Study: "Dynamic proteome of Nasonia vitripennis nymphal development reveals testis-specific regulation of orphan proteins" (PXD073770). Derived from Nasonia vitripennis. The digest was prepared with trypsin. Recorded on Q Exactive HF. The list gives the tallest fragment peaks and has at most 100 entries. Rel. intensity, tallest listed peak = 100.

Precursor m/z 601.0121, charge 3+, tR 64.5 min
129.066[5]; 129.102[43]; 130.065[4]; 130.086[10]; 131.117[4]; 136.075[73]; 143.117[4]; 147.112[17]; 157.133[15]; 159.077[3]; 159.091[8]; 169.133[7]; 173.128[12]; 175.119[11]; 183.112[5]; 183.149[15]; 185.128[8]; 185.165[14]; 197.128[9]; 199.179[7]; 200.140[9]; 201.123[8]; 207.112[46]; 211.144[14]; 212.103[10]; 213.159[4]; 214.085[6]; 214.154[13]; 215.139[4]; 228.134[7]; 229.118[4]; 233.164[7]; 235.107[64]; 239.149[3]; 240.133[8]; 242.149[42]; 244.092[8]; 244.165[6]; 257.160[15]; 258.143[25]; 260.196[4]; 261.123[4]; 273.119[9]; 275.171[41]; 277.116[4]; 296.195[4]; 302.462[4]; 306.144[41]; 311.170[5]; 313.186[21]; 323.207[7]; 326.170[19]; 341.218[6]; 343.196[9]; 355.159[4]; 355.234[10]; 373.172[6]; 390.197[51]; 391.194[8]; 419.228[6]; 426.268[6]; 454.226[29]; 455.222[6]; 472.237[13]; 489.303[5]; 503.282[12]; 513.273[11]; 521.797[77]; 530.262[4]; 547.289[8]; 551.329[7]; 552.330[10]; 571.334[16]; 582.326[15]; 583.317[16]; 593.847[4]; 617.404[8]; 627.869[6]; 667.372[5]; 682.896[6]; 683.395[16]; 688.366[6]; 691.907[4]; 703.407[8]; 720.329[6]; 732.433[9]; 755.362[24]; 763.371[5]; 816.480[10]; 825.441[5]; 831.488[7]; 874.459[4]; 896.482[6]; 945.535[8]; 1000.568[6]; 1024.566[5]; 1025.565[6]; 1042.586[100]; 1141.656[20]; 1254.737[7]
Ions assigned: 147.112 [y1], 489.303 [y5], 617.404 [y6], 732.433 [y7], 831.488 [y8], 945.535 [y9], 1042.586 [y10], 521.797 [y10^2+], 1141.656 [y11], 571.334 [y11^2+], 1254.737 [y12], 627.869 [y12^2+], 691.907 [y13^2+], 235.107 [b2], 306.144 [b3], 419.228 [b4], 547.289 [b5], 129.102 [y1-H2O], 130.086 [y1-NH3], 200.140 [y2-H2O], 201.123 [y2-NH3], 1024.566 [y10-H2O], 1025.565 [y10-NH3], 682.896 [y13-H2O^2+], 683.395 [y13-NH3^2+], 530.262 [b5-NH3], 207.112 [a2], 157.133 [internal AL-CO], 159.077 [internal GT], 169.133 [internal VP-CO], 185.128 [internal AL], 185.165 [internal IV-CO], 197.128 [internal VP], 212.103 [internal PN], 213.159 [internal IV], 214.154 [internal LQ-CO], 242.149 [internal LQ], 311.170 [internal VPN], 313.186 [internal ALQ], 341.218 [internal QIV], 343.196 [internal VDK], 355.234 [internal LQI], 426.268 [internal ALQI], 667.372 [internal PNVDKL], 136.075 [immonium Y]
Peptide: YAALQIVPNVDKLGTAK
Estimated confidence: highly likely
PTMs: none; Theoretical neutral mass: 1800.0145 Da; Error: -0.0 ppm; Intensity explained: 60%; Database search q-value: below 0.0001; Precursor neutral mass: 1800.014 Da; Stretches of unproven order: Y1-A2, L13-A16